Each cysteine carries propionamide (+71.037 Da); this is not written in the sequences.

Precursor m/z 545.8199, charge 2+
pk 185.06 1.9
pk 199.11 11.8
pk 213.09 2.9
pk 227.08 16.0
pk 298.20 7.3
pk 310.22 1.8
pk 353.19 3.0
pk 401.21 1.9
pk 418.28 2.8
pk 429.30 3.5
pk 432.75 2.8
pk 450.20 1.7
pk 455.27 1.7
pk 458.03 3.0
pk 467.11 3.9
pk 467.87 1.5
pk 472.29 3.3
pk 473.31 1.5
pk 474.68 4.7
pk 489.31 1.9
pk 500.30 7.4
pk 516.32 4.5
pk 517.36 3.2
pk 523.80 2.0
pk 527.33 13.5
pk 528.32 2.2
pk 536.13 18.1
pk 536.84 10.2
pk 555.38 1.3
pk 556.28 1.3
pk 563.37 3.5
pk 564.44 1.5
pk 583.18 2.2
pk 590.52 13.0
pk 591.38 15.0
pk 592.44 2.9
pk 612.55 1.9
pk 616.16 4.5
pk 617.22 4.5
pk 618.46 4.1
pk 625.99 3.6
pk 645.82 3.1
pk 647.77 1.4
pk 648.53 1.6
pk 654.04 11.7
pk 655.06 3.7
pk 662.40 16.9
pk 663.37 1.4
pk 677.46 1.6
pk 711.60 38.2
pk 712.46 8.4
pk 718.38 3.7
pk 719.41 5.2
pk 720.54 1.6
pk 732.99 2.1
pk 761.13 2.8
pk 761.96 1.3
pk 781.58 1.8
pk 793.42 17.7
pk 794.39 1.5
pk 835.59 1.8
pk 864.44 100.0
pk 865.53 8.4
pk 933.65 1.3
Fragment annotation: {"199.11": "a2", "227.08": "b2", "298.20": "b3", "429.30": "b4", "432.75": "y8^2+", "472.29": "a5", "500.30": "b5", "536.84": "p-H2O^2+", "591.38": "y5", "592.44": "y5 iso1", "662.40": "y6", "663.37": "y6 iso1", "793.42": "y7", "794.39": "y7 iso1", "864.44": "y8", "865.53": "y8 iso1"}
Assignment: LIAMAPAIYK
Confidence: 0.99
Chemical formula: C52H87N11O12S; Calculated monoisotopic mass: 1089.6256 Da; Precursor mass error: -0.4 ppm; Intensity explained: 52%; Backbone bonds with an ion: 4 of 9; Order taken from the database: P6-K10

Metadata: Metaproteomics of a methanogenic limonene-degrading enrichment culture containing Methanosaeta and the Omnitrophica (OP3) epibiont Candidatus Velamenicoccus archaeovorus, to study its predatory metabolism. Two replicate cultures were split by differential centrifugation into three cell fractions (10kS cells, 100S aggregates, 100S cells), each separated by SDS-PAGE into 10 gel slices. Experimental condition: run type: fraction series; organism: Methanosaeta and Candidatus Velamenicoccus archaeovorus (enrichment culture); material: cells; medium: methanogenic medium with limonene as carbon source; extract: 10 000 S pellet (10kS cells); fraction: gel slice 02. The protease here was trypsin. Mass spectrometer: LTQ Orbitrap Velos. Fragmentation method: CID. Low-resolution MS/MS; allow 0.5 m/z on fragment masses.